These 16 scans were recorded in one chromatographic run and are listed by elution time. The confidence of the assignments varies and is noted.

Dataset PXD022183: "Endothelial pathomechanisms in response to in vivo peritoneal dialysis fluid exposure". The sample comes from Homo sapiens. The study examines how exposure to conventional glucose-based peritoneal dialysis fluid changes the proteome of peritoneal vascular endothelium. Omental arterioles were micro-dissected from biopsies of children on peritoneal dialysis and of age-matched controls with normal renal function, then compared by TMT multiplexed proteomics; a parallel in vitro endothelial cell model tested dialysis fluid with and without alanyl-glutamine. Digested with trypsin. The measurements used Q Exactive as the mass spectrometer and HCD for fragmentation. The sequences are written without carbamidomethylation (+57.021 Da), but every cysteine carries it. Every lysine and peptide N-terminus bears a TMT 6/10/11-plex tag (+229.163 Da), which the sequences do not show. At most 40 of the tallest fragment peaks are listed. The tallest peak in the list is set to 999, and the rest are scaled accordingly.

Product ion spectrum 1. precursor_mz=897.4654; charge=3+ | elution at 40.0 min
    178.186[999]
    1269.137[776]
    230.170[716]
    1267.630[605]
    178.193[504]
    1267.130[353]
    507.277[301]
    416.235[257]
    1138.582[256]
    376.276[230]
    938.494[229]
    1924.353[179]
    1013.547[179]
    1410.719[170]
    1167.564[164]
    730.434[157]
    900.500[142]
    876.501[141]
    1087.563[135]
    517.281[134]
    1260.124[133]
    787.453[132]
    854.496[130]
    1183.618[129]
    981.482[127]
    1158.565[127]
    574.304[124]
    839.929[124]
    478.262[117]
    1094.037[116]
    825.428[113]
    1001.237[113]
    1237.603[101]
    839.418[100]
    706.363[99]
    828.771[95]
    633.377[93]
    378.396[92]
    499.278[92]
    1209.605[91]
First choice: GETGPAGRP[+15.9949]GEVGPP[+15.9949]GP[+15.9949]P[+15.9949]GPAGEK - 75%
Fragment ions: y1 at 376.276 | y4 at 633.377 | y5 at 730.434 | y6 at 787.453 | y7 at 900.500 | y8 at 1013.547 | y8^2 at 507.277 | y10 at 1183.618 | y21^2 at 1087.563 | b2 at 416.235 | b3 at 517.281 | b4 at 574.304 | b8^2 at 478.262 | b13 at 1410.719 | b16^2 at 839.418 | b8-17 at 938.494 | b11-17 at 1237.603 | cleaved tag at 230.170

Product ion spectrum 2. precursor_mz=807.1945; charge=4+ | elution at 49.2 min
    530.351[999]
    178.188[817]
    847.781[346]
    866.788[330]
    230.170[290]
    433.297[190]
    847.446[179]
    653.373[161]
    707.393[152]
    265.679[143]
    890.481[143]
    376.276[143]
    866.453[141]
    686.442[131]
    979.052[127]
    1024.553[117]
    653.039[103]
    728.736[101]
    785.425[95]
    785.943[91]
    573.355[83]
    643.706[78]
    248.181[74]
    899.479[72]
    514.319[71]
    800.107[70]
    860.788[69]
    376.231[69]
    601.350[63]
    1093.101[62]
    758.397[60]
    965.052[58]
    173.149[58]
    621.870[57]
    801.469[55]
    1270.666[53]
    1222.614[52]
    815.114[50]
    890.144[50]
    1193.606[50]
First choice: GGLGSP[+15.9949]GP[+15.9949]KGDKGEP[+15.9949]GGP[+15.9949]GADGVPGK - 35%
Fragment ions: y1 at 376.276 | y2 at 433.297 | y3 at 530.351 | y3^2 at 265.679 | y5 at 686.442 | y6 at 801.469 | b4 at 514.319 | b5 at 601.350 | b11^2 at 707.393 | b14^2 at 979.052 | b14^3 at 653.039 | b17^3 at 728.736 | b19^3 at 785.425 | b21^2 at 1270.666 | b21^3 at 847.446 | b22^3 at 866.453 | b23^3 at 899.479 | a5 at 573.355 | cleaved tag at 230.170 | b14^3 13C at 653.373 | b21^3 13C at 847.781 | b22^3 13C at 866.788

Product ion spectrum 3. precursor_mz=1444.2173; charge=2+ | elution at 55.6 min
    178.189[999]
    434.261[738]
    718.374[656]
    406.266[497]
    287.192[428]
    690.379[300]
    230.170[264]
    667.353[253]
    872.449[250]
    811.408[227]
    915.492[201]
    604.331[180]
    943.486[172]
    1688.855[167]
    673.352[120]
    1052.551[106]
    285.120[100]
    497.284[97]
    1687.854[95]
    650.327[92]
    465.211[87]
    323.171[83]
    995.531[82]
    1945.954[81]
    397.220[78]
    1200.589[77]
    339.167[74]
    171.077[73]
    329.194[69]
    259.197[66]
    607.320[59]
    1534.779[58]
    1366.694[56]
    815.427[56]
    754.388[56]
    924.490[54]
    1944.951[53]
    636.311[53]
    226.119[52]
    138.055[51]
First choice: GFP[+15.9949]GNPGAP[+15.9949]GSPGPAGQQGAIGSP[+15.9949]GPAGPR - 70%
Fragment ions: y3 at 329.194 | y5 at 497.284 | y7 at 667.353 | y8 at 754.388 | y9 at 811.408 | y10 at 924.490 | y11 at 995.531 | y12 at 1052.551 | y19 at 1687.854 | y22 at 1944.951 | b1 at 287.192 | b2 at 434.261 | b4 at 604.331 | b5 at 718.374 | b6 at 815.427 | b7 at 872.449 | b8 at 943.486 | b11 at 1200.589 | y7-17 at 650.327 | b20-18 at 1945.954 | a1 at 259.197 | a2 at 406.266 | a5 at 690.379 | a8 at 915.492 | internal-P[+15.9949]G at 171.077 | internal-PGA at 226.119 | internal-P[+15.9949]GN at 285.120 | internal-PGPA at 323.171 | internal-PGAP[+15.9949] at 339.167 | cleaved tag at 230.170 | y19 13C at 1688.855

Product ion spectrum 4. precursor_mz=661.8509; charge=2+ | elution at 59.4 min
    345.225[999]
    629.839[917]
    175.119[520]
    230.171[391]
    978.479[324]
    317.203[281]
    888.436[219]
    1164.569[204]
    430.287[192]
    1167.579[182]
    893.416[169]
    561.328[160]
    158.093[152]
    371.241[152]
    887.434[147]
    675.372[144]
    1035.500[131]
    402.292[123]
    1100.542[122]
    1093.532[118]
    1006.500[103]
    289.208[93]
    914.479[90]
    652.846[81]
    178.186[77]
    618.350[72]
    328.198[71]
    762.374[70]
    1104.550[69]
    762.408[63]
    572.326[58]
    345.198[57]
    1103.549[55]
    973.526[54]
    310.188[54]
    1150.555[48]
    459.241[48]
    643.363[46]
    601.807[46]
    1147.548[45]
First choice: SIMGGSTDGLR - 99%
PTMs: only the fixed ones
Formula: C51[13C]4H96N15[15N]O19S
Theoretical neutral mass: 1321.6863 Da
Cleavages seen: 9 of 10
Peptide ends: one end was not made by the enzyme
Fragment ions: y1 at 175.119 | y3 at 345.225 | y8 at 762.374 | y9 at 893.416 | y10 at 1006.500 | b1 at 317.203 | b2 at 430.287 | b3 at 561.328 | b4 at 618.350 | b5 at 675.372 | b6 at 762.408 | b8 at 978.479 | b9 at 1035.500 | y1-17 at 158.093 | y3-17 at 328.198 | a1 at 289.208 | a2 at 402.292 | p-18^2 at 652.846 | cleaved tag at 230.171

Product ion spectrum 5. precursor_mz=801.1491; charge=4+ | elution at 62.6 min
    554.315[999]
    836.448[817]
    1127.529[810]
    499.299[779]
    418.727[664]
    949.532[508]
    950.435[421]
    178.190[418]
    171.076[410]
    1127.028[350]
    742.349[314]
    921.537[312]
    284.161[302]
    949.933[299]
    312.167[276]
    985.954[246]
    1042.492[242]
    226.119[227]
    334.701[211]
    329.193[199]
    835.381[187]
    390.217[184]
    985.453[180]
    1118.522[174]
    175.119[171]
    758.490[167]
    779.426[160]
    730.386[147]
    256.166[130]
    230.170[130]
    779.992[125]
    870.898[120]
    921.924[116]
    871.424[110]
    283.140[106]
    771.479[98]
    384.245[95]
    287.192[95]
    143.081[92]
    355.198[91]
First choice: GPP[+15.9949]GPQGLP[+15.9949]GLAGTAGEP[+15.9949]GRDGNP[+15.9949]GSDGLPGR - 75%
Fragment ions: y1 at 175.119 | y3 at 329.193 | y5 at 499.299 | y9 at 871.424 | y11 at 1042.492 | y15^2 at 742.349 | y17^2 at 835.381 | y18^2 at 870.898 | y20^2 at 949.933 | y24^2 at 1127.028 | b1 at 287.192 | b2 at 384.245 | b4 at 554.315 | b6 at 779.426 | b7 at 836.448 | b8 at 949.532 | y3-17 at 312.167 | y24-17^2 at 1118.522 | a8 at 921.537 | internal-P[+15.9949]G-28 at 143.081 | internal-P[+15.9949]G at 171.076 | internal-PQ at 226.119 | internal-GPQ at 283.140 | internal-GLP[+15.9949] at 284.161 | internal-P[+15.9949]GLA at 355.198 | cleaved tag at 230.170 | y20^2 13C at 950.435 | y24^2 13C at 1127.529

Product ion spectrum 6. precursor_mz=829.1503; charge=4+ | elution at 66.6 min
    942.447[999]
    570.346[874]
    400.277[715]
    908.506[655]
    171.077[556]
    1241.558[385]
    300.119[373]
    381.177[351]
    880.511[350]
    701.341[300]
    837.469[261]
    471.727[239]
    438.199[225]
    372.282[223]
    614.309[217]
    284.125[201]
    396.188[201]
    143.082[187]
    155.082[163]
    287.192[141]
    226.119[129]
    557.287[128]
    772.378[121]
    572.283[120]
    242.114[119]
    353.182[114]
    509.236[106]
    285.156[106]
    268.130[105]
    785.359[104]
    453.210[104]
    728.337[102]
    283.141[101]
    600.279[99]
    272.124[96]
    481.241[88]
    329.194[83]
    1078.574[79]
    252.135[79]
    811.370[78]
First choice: GLP[+15.9949]GPP[+15.9949]GAP[+15.9949]GPQGFQGPPGEP[+15.9949]GEP[+15.9949]GASGPMGPR - 35%
Fragment ions: y3 at 329.194 | y5 at 557.287 | y6 at 614.309 | y7 at 701.341 | y8 at 772.378 | y10 at 942.447 | y10^2 at 471.727 | y13 at 1241.558 | y17^2 at 811.370 | b1 at 287.192 | b2 at 400.277 | b4 at 570.346 | b7 at 837.469 | b8 at 908.506 | b10 at 1078.574 | a2 at 372.282 | a8 at 880.511 | internal-P[+15.9949]G-28 at 143.082 | internal-GP at 155.082 | internal-P[+15.9949]G at 171.077 | internal-PQ at 226.119 | internal-P[+15.9949]GA at 242.114 | internal-GPP at 252.135 | internal-P[+15.9949]GP at 268.130 | internal-GPQ at 283.141 | internal-PGE at 284.125 | internal-GEP[+15.9949] at 300.119 | internal-P[+15.9949]GPP[+15.9949] at 381.177 | internal-P[+15.9949]GPQ at 396.188 | internal-P[+15.9949]GPP[+15.9949]G at 438.199 | internal-P[+15.9949]GPQG at 453.210 | internal-P[+15.9949]GPP[+15.9949]GA at 509.236 | internal-P[+15.9949]GPQGF at 600.279

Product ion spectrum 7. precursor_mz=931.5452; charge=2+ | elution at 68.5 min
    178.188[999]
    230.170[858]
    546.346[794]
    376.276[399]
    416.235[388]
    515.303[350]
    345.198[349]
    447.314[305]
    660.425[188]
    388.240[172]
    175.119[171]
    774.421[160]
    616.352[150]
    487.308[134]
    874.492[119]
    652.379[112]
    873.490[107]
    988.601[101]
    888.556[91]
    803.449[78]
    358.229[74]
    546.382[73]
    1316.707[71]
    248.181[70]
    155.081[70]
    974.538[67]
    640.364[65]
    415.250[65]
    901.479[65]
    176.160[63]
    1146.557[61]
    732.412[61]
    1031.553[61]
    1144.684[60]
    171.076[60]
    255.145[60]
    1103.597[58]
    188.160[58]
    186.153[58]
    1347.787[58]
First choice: DAVTTGVTGAVNVAK selected as M+1 - 99%
PTMs: only the fixed ones
Formula: C75[13C]8H143N19[15N]2O26
Theoretical neutral mass: 1860.0722 Da
Cleavages seen: 13 of 14
Fragment ions: y1 at 376.276 | y2 at 447.314 | y3 at 546.382 | y4 at 660.425 | y8 at 988.601 | y10 at 1144.684 | b1 at 345.198 | b2 at 416.235 | b3 at 515.303 | b4 at 616.352 | b6 at 774.421 | b7 at 873.490 | b8 at 974.538 | b9 at 1031.553 | a2 at 388.240 | a3 at 487.308 | cleaved tag at 230.170 | b7 13C at 874.492

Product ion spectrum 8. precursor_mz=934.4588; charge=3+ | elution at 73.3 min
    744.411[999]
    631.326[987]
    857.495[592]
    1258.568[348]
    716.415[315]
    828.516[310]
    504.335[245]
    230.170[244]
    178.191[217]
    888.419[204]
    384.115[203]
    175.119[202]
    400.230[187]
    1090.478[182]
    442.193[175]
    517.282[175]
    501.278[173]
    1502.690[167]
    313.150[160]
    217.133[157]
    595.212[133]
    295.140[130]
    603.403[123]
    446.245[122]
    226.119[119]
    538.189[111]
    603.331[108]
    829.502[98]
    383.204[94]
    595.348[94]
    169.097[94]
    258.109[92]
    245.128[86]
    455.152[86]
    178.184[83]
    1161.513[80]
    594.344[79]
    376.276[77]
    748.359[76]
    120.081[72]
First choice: SEANLIPSQEPFPASDNSGETPQR selected as M+1 - 99%
PTMs: only the fixed ones
Formula: C116[13C]4H187N32[15N]O44
Theoretical neutral mass: 2799.3514 Da
Cleavages seen: 13 of 23
Fragment ions: y1 at 175.119 | y3 at 400.230 | y4 at 501.278 | y8 at 888.419 | y10 at 1090.478 | y11 at 1161.513 | y12 at 1258.568 | y14 at 1502.690 | b2 at 446.245 | b3 at 517.282 | b4 at 631.326 | b5 at 744.411 | b6 at 857.495 | y3-17 at 383.204 | a4 at 603.331 | a5 at 716.415 | a6 at 829.502 | internal-PA at 169.097 | internal-PF-28 at 217.133 | internal-PQ at 226.119 | internal-PF at 245.128 | internal-QE at 258.109 | internal-PSQ-18 at 295.140 | internal-PSQ at 313.150 | internal-PSQE at 442.193 | imm(F) at 120.081 | cleaved tag at 230.170

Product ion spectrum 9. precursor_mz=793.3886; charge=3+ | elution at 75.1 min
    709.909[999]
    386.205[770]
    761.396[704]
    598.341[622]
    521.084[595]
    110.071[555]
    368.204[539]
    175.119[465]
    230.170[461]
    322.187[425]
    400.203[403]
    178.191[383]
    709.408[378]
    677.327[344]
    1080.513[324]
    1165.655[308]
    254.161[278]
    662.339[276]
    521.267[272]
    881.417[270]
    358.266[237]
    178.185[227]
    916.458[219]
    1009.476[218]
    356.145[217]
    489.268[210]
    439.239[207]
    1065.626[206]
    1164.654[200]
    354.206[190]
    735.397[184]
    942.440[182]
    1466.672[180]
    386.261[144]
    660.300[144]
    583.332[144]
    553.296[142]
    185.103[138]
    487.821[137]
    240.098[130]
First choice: GVM[+15.9949]EHLEQQAQGFPEEFR selected as M+1 - 99%
PTMs: oxidation on M3
Formula: C101[13C]4H158N27[15N]O33S
Theoretical neutral mass: 2376.1371 Da
Cleavages seen: 10 of 17
Fragment ions: y1 at 175.119 | y2 at 322.187 | y5 at 677.327 | y7 at 881.417 | y8 at 1009.476 | y9 at 1080.513 | b2 at 386.261 | b4 at 662.339 | b5^2 at 400.203 | b7^2 at 521.267 | y5-17 at 660.300 | b4-64 at 598.341 | b5-64 at 735.397 | a2 at 358.266 | internal-PEE at 356.145 | imm(H) at 110.071 | cleaved tag at 230.170

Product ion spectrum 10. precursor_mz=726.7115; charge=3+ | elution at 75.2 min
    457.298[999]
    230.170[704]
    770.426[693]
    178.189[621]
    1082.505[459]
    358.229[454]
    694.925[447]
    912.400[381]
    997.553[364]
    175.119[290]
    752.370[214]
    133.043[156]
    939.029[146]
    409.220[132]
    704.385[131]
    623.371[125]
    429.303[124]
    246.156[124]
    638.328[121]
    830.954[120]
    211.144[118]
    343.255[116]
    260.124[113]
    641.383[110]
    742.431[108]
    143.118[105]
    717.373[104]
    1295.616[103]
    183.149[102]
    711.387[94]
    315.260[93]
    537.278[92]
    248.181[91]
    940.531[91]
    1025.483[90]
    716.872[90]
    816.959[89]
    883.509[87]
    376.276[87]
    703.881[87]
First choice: QVPSELGGVGLCNTQYAR - 99%
PTMs: only the fixed ones
Formula: C90[13C]4H153N26[15N]O30S
Theoretical neutral mass: 2177.1102 Da
Cleavages seen: 16 of 17
Peptide ends: one end was not made by the enzyme
Fragment ions: y1 at 175.119 | y2 at 246.156 | y3 at 409.220 | y4 at 537.278 | y5 at 638.328 | y6 at 752.370 | y7 at 912.400 | y8 at 1025.483 | y9 at 1082.505 | y12 at 1295.616 | b1 at 358.229 | b2 at 457.298 | b4 at 641.383 | b5 at 770.426 | b6 at 883.509 | b7 at 940.531 | b8 at 997.553 | b4-18 at 623.371 | a2 at 429.303 | a5 at 742.431 | imm(C(cam)) at 133.043 | cleaved tag at 230.170

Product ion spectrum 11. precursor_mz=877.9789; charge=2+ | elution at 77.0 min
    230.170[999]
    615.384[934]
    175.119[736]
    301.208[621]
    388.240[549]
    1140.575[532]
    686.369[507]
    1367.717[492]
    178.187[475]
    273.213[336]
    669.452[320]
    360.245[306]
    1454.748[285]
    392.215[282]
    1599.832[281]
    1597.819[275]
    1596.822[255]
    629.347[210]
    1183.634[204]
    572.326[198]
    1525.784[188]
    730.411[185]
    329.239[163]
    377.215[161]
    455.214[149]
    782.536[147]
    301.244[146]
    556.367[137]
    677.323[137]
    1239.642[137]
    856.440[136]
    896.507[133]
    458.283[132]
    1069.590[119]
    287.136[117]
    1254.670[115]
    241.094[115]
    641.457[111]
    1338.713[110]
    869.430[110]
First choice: ASP[+15.9949]AGGPLEDVVIER - 90%
PTMs: oxidation on P3
Formula: C73[13C]4H128N19[15N]O26
Theoretical neutral mass: 1753.9413 Da
Cleavages seen: 12 of 14
Fragment ions: y1 at 175.119 | y5 at 615.384 | y6 at 730.411 | y9 at 1069.590 | y11 at 1183.634 | y12 at 1254.670 | y13 at 1367.717 | y14 at 1454.748 | b1 at 301.208 | b2 at 388.240 | b4 at 572.326 | b5 at 629.347 | b6 at 686.369 | b8 at 896.507 | b10 at 1140.575 | b11 at 1239.642 | b12 at 1338.713 | y2-17 at 287.136 | a1 at 273.213 | a2 at 360.245 | internal-PLED at 455.214 | cleaved tag at 230.170

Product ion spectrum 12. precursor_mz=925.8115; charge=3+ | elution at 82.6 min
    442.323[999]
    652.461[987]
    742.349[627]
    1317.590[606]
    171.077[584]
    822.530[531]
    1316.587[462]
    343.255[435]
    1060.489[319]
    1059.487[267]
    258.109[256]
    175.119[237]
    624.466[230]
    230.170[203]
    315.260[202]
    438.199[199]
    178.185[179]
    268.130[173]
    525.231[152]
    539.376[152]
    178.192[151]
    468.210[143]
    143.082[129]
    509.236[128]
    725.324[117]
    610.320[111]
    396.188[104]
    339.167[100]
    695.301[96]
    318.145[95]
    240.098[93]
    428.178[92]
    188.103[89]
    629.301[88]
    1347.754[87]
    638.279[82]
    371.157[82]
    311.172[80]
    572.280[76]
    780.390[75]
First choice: IVPLP[+15.9949]GPP[+15.9949]GAEGLP[+15.9949]GSP[+15.9949]GFP[+15.9949]GPQGDR - 35%
Fragment ions: y1 at 175.119 | y5 at 572.280 | y6 at 629.301 | y7 at 742.349 | y10 at 1059.487 | y13 at 1316.587 | b1 at 343.255 | b2 at 442.323 | b3 at 539.376 | b4 at 652.461 | b6 at 822.530 | y7-17 at 725.324 | a1 at 315.260 | a4 at 624.466 | internal-P[+15.9949]G-28 at 143.082 | internal-P[+15.9949]G at 171.077 | internal-GAE-18 at 240.098 | internal-GAE at 258.109 | internal-P[+15.9949]GP at 268.130 | internal-P[+15.9949]GF at 318.145 | internal-PP[+15.9949]GA at 339.167 | internal-P[+15.9949]GAE at 371.157 | internal-P[+15.9949]GPQ at 396.188 | internal-P[+15.9949]GAEG at 428.178 | internal-P[+15.9949]GPP[+15.9949]G at 438.199 | internal-PP[+15.9949]GAE at 468.210 | internal-P[+15.9949]GPP[+15.9949]GA at 509.236 | internal-PP[+15.9949]GAEG at 525.231 | cleaved tag at 230.170 | y10 13C at 1060.489 | y13 13C at 1317.590

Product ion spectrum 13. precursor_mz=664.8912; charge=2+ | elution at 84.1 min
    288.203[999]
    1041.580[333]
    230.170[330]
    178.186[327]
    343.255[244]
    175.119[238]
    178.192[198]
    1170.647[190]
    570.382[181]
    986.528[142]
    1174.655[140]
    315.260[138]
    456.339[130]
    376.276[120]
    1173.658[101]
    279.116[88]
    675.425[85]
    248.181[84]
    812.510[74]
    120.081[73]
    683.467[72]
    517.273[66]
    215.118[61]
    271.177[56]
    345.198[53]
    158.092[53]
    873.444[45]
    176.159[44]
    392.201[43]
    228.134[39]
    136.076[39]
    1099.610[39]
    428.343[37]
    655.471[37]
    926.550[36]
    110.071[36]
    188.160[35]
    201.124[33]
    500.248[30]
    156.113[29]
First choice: LINLEGGDIR - 99%
PTMs: only the fixed ones
Formula: C55[13C]4H102N15[15N]O18
Theoretical neutral mass: 1327.7663 Da
Cleavages seen: 8 of 9
Peptide ends: one end was not made by the enzyme
Fragment ions: y1 at 175.119 | y2 at 288.203 | y5 at 517.273 | y8 at 873.444 | y9 at 986.528 | b1 at 343.255 | b2 at 456.339 | b3 at 570.382 | b4 at 683.467 | b5 at 812.510 | b7 at 926.550 | b8 at 1041.580 | y1-17 at 158.092 | y2-17 at 271.177 | y5-17 at 500.248 | a1 at 315.260 | a2 at 428.343 | a4 at 655.471 | internal-IN at 228.134 | cleaved tag at 230.170

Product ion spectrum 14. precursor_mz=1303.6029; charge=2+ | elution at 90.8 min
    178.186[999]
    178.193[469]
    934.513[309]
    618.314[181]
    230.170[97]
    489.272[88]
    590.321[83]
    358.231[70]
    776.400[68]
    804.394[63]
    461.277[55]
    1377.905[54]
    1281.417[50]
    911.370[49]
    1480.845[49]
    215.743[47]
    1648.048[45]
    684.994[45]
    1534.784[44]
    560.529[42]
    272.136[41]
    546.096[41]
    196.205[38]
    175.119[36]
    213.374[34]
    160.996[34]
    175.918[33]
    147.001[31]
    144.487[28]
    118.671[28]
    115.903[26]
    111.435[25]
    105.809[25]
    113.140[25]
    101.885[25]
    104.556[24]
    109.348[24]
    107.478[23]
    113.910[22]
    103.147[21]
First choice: AGMEWYQTCSNN[+0.9840]GLVAGFQSR - 70%
Fragment ions: y1 at 175.119 | y9 at 934.513 | b2 at 358.231 | b3 at 489.272 | b4 at 618.314 | b5 at 804.394 | a3 at 461.277 | a4 at 590.321 | a5 at 776.400 | cleaved tag at 230.170

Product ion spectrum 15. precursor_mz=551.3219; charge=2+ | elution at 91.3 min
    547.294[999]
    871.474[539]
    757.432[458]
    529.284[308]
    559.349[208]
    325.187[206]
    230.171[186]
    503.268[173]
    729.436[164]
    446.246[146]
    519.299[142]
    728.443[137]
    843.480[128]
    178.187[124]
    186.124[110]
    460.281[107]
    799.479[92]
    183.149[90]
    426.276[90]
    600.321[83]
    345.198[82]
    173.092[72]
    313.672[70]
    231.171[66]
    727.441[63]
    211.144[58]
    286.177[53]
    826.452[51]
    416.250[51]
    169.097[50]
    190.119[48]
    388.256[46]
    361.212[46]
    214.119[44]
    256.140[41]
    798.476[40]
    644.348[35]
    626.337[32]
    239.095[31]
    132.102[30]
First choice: DTTPLNVL - 99%
PTMs: only the fixed ones
Formula: C46[13C]4H85N10[15N]O16
Theoretical neutral mass: 1100.6280 Da
Cleavages seen: 7 of 7
Peptide ends: one end was not made by the enzyme
Fragment ions: y1 at 132.102 | y2 at 231.171 | b1 at 345.198 | b2 at 446.246 | b3 at 547.294 | b4 at 644.348 | b5 at 757.432 | b6 at 871.474 | b3-18 at 529.284 | b4-18 at 626.337 | a3 at 519.299 | a5 at 729.436 | a6 at 843.480 | internal-PL-28 at 183.149 | internal-NV-28 at 186.124 | internal-PL at 211.144 | internal-NV at 214.119 | internal-PLN at 325.187 | cleaved tag at 230.171

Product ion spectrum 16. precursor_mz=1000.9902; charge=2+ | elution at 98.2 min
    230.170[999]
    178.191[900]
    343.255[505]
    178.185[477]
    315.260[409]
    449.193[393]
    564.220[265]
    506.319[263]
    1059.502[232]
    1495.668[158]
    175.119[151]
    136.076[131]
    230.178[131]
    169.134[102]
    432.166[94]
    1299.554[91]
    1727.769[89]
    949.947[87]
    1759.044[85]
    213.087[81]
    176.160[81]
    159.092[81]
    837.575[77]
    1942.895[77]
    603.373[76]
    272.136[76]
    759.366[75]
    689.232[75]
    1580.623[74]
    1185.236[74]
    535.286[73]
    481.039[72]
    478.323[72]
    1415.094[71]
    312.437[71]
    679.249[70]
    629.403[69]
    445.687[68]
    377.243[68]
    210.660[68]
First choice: IYPVLGTYWDN[+0.9840]CNR - 99%
PTMs: deamidation on N11
Formula: C88[13C]4H134N21[15N]O26S
Theoretical neutral mass: 1999.9665 Da
Cleavages seen: 8 of 13
Fragment ions: y1 at 175.119 | y3 at 449.193 | y4 at 564.220 | y5 at 679.249 | y10 at 1299.554 | y12 at 1495.668 | b1 at 343.255 | b2 at 506.319 | b3 at 603.373 | y2-17 at 272.136 | y3-17 at 432.166 | a1 at 315.260 | a2 at 478.323 | imm(Y) at 136.076 | imm(W) at 159.092 | cleaved tag at 230.170